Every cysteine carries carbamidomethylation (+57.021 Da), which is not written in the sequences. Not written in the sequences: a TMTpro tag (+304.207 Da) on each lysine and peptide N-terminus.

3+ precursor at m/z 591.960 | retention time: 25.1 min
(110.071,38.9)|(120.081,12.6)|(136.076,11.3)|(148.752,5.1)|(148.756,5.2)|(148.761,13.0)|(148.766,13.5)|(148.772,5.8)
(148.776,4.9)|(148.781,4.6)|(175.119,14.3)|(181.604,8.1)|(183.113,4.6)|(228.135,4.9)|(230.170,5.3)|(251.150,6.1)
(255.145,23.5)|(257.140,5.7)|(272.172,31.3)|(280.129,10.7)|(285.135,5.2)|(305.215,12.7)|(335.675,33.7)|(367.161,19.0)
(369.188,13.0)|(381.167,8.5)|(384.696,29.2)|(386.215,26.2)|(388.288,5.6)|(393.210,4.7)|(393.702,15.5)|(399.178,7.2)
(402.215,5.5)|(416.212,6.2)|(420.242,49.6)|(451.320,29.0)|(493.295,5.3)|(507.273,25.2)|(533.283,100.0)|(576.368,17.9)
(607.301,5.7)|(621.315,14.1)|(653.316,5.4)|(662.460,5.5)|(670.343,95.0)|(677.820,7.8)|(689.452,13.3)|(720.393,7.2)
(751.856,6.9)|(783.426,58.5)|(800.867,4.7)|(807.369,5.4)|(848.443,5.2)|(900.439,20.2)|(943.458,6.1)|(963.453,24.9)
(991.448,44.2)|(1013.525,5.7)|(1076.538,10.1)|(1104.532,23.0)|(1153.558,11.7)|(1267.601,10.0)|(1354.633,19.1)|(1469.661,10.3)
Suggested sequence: DSNN(-nh3)LCLHFNPR, probability 70%
Neutral mass: 1772.858 Da
Peak labels:
- 175.119: y1
- 272.172: y2
- 386.215: y3
- 533.283: y4
- 670.343: y5
- 335.675: y5++
- 783.426: y6
- 943.458: y7
- 1153.558: y9
- 1267.601: y10
- 1354.633: y11
- 677.820: y11++
- 420.242: b1
- 507.273: b2
- 621.315: b3
- 991.448: b6
- 1104.532: b7
- 751.856: b10++
- 255.145: y2-NH3
- 369.188: y3-NH3
- 653.316: y5-NH3
- 963.453: a6
- 1076.538: a7
- 251.150: int. LH
- 257.140: int. HF-CO
- 285.135: int. HF
- 399.178: int. HFN
- 110.071: imm(H)
- 120.081: imm(F)
- 305.215: intact tag

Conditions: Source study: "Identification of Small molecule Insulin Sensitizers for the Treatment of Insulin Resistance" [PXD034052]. The specimen is from Mus musculus. The sample: multiplex: pooled TMTpro-16plex channels of mixed experimental conditions. Enzyme: trypsin. Mass spectrometer Orbitrap Eclipse, fragmentation HCD.